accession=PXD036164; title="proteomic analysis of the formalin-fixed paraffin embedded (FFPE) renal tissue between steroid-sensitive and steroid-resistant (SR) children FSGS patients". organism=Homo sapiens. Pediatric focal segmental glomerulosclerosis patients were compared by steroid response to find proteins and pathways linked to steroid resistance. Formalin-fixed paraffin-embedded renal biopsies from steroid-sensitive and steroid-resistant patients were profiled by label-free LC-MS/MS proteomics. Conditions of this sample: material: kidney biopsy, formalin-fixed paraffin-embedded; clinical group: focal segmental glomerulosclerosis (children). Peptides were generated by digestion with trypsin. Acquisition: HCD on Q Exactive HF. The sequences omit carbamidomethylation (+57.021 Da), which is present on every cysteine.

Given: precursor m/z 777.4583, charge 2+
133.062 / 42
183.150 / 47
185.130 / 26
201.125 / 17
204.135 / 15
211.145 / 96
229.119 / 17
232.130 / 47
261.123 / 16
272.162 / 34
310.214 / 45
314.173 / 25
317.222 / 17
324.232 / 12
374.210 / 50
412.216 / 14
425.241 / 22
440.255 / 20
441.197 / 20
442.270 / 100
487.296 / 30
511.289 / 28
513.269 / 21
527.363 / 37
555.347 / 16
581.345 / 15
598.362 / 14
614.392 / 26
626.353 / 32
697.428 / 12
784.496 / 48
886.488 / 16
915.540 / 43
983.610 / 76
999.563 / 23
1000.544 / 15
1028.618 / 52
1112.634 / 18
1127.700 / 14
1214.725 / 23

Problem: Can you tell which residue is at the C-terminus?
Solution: Asparagine, N.

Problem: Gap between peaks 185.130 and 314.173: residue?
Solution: The difference is 129.043, which corresponds to glutamate (E), residue mass 129.043.

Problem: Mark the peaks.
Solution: y1 133.062; b2 185.130; y2 232.130; internal PLV 310.214; b3 314.173; internal LLP 324.232; internal PYL 374.210; y4-NH3 425.241; y4 442.270; internal PYLL 487.296; y5 555.347; a7 598.362; b7 626.353; internal PYLLPL 697.428; b10 999.563; b11 1112.634

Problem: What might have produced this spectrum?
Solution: IAEVGGVPYLLPLVN, very strong

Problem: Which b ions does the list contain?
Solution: b2, b3, b7, b10 and b11.

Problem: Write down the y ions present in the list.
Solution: y1, y2, y4 and y5.

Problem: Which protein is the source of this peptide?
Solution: Ester hydrolase C11orf54 (C11orf54, Q9H0W9), residues 59 to 73.